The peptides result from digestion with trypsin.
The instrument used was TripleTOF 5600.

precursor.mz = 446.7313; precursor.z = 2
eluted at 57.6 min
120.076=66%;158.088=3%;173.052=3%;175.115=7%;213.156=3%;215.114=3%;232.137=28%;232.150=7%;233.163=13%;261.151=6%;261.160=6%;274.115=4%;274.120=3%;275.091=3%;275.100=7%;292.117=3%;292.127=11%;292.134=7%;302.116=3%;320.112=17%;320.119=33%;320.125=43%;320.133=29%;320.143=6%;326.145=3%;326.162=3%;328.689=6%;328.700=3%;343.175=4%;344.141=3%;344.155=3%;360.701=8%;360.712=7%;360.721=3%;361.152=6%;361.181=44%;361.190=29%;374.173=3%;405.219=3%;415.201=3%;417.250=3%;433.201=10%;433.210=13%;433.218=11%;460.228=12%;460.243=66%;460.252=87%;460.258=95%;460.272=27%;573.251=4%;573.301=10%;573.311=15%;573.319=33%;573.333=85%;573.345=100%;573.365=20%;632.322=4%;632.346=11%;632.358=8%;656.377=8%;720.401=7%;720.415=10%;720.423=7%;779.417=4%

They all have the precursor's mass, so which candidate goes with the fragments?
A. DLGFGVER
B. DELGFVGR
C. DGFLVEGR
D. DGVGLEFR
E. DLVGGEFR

Option C.

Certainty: 99%
Annotated peaks: 173.052: b2; 215.114: y2-17; 232.137: y2; 292.127: a3; 302.116: b3-18; 320.125: b3; 343.175: y3-18; 344.155: y3-17; 360.701: y6(2+); 361.181: y3; 415.201: b4-18; 417.250: GFLV internal; 433.210: b4; 460.252: y4; 573.333: y5; 720.401: y6